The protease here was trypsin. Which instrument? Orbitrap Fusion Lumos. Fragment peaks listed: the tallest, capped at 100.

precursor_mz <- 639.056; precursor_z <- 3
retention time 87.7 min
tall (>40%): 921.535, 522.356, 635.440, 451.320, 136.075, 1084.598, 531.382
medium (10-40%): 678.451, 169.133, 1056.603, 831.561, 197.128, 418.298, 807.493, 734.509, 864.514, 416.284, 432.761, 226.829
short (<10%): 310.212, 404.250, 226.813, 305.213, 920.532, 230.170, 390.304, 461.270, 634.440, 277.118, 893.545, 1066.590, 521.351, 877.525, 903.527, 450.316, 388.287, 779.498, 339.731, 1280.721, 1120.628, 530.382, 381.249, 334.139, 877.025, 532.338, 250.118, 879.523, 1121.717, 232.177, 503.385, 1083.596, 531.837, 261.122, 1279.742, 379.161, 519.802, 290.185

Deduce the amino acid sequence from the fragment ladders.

Precursor record: m/z 639.056 | charge 3+ | neutral mass 1914.146 Da.

y series, C-terminal residue first, counted from water plus a proton (19.018):
y1 451.320: +432.302 = K(+304.21)
y2 522.356: +71.036 = A
y3 635.440: +113.084 = L/I
y4 734.509: +99.069 = V
y5 831.561: +97.052 = P
Beyond the last y ion, up to the whole peptide (MH+): 1083.59 = a stretch that the mass alone does not identify

Series: b; read from: N-terminus; start: a proton (1.007):
b1 418.298: +417.291 = L/I with the terminal +304.21
b2 531.382: +113.084 = L/I
b3 678.451: +147.069 = F
b4 807.493: +129.042 = E
b5 864.514: +57.021 = G
b6 921.535: +57.021 = G
b7 1084.598: +163.063 = Y
b9 1280.721: +196.123 = possibly P + V
Step from the final b ion to the whole peptide (MH+ - H2O): 616.42 = a stretch that the mass alone does not identify

Record: peptide (tmtpro)-LLFEGGYPVLAK(tmtpro), matched; mass 1914.148 Da, calculated. Telling L from I takes more than these masses.

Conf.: firm
Peak annotations: y1 451.320 | y2 522.356 | y3 635.440 | y4 734.509 | y5 831.561 | y5²⁺ 416.284 | b1 418.298 | b2 531.382 | b3 678.451 | b4 807.493 | b5 864.514 | b6 921.535 | b7 1084.598 | b9 1280.721 | b6-H2O 903.527 | b7-H2O 1066.590 | a1 390.304 | a2 503.385 | a4 779.498 | a6 893.545 | a7 1056.603 | internal PV-CO 169.133 | internal PV 197.128 | internal YP 261.122 | internal FE 277.118 | internal PVL 310.212 | internal FEG 334.139 | internal PVLA 381.249 | imm Y 136.075 | tag ion 305.213